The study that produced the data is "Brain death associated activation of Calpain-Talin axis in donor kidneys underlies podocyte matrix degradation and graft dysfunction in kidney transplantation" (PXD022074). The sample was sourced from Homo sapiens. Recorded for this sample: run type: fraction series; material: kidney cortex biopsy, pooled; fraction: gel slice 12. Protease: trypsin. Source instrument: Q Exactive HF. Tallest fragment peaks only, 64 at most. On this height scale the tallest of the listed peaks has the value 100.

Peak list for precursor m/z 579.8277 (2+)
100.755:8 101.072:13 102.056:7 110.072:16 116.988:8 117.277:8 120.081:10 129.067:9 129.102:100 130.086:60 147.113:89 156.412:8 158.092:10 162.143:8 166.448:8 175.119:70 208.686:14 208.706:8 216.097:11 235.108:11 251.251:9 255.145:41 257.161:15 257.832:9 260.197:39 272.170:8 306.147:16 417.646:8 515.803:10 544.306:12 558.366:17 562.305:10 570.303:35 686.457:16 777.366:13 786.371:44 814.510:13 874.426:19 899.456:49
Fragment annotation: y1 +K 147.113, y2 +I 260.197, y5 +GQI 558.366, y6 +K 686.457, y7 +Q 814.510, y9++ +SE 515.803, y10++ +G 544.306, b2 +AG 129.067, b3 +S 216.097, b8 786.371, b9 +I 899.456, y1-H2O 129.102, y1-NH3 130.086, a2 101.072, int(QK) 257.161, imm. E 102.056
Proposed sequence: AGSEQKGQIIK (near certain)
Modifications: none; Chemical formula: C49H87N15O17; Mass error: +0.4 ppm; Explained intensity: 59%; Bond coverage: 9 of 10; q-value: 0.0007; Source protein: Na(+)/H(+) exchange regulatory cofactor NHE-RF3 (PDZK1, Q5T2W1); Species: Homo sapiens; Measured neutral mass: 1157.641 Da; Order taken from the database: G7-Q8